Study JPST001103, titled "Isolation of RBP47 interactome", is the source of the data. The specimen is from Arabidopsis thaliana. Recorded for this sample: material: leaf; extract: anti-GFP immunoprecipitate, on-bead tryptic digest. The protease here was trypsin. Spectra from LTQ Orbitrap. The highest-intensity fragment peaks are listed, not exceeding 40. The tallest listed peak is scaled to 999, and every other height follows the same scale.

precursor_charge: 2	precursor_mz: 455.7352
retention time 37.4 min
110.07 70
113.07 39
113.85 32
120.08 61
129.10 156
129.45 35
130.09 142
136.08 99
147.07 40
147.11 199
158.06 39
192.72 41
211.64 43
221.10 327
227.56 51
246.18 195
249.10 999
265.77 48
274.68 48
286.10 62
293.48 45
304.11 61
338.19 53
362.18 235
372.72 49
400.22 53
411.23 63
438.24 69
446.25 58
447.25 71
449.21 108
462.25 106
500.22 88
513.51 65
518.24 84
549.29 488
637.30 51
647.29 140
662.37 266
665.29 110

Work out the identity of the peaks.
y1 +K: 147.11
y2 +V: 246.18
y4 +SE: 462.25
y5 +S: 549.29
y6 +I: 662.37
y7(2+) +H: 400.22
b2 +(pyro)-QH: 249.10
b3 +I: 362.18
b4 +S: 449.21
b6 +SE: 665.29
y1-18: 129.10
y1-17: 130.09
b5-18: 518.24
b6-18: 647.29
a2: 221.10
SSE-18 internal: 286.10
SSE internal: 304.11
immonium H: 110.07

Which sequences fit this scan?
(pyro)-QHISSEVK
Reliability: 99%

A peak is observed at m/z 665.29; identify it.
That's b6 at m/z 665.29, in other words the first 6 residues (QHISSE), charge 1+.

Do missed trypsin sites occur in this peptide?
Zero missed sites.

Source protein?
F9H16.4 protein (F9H16.4, Q9SYP0), residues 427 to 434; number of other genes with the same peptide: 5.